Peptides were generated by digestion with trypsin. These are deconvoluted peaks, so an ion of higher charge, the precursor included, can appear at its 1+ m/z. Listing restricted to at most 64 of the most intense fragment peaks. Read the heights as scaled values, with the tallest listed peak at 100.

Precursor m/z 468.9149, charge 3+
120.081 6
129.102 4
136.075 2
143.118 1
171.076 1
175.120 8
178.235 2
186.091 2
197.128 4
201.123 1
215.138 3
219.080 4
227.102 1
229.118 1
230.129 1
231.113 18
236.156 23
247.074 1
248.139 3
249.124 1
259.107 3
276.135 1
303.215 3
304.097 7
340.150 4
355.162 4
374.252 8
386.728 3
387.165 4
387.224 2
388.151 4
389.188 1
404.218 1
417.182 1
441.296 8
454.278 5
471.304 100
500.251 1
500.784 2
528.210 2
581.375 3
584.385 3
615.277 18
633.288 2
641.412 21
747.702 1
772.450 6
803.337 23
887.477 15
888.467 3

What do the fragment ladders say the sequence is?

Precursor neutral mass is 1403.723 Da (m/z 468.9149, charge state 3+).

y series, C-terminal residue first, counted from water plus a proton (19.018):
y1 175.120: +156.102 = R
y2 303.215: +128.095 = K
y3 374.252: +71.037 = A
y4 471.304: +97.052 = P
y5 584.385: +113.081 = L/I
y6 641.412: +57.027 = G
y7 772.450: +131.038 = M
y8 887.477: +115.027 = D
From the end of the y ladder to the whole peptide (MH+): 517.25 = residues left unassigned

The b ladder begins at 1.007 (a proton) and is read from the N-terminus:
b2 276.135: +275.128 = a mass that would fit F + Q, or K + M(+15.99)
b 633.288: +357.153 = residues left unassigned

Given the precursor mass, the b ion at 276.135 and the y ion at 887.477 break bonds that are 242.13 apart: a mass that would fit E + L/I, or K + N

Partial sequence: [275.128 Da][242.13 Da]DMGLPAKR. Mass does not tell L from I, so L stands for either.

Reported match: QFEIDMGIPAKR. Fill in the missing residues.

QF weighs 275.127, for the gap of 275.128.
EI weighs 242.127, for the gap of 242.13.
Calculated mass 1403.723 Da; observed 1403.723 Da.

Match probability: 99%
Peak labels:
mz,ion
120.08,imm(F)
175.12,y1
201.12,internal-ID-CO
219.08,internal-DM-CO
229.12,internal-ID
236.16,y4^2
247.07,internal-DM
248.14,a2
259.11,b2-NH3
276.14,b2
303.22,y2
304.10,internal-DMG
374.25,y3
386.73,y7^2
387.17,b3-H2O
388.15,b3-NH3
417.18,internal-IDMG
454.28,y4-NH3
471.30,y4
500.25,b4-H2O
500.78,y9^2
584.39,y5
615.28,b5-H2O
633.29,b5
641.41,y6
772.45,y7
803.34,b7-H2O
887.48,y8